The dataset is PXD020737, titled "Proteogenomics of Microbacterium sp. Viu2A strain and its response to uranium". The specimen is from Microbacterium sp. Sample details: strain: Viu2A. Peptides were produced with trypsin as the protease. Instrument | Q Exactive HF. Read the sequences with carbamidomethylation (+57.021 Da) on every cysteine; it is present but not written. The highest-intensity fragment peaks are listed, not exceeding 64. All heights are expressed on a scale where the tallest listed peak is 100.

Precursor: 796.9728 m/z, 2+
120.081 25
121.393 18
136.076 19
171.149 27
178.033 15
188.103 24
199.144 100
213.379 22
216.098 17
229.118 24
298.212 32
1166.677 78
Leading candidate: VVVEPAGAAGVAAILAGK
Est. probability: 0.60
Neutral mass: 1591.931 Da
Annotated peaks: {"b2": 199.144, "y14": 1166.677, "b3": 298.212, "a2": 171.149, "internal-VE": 229.118}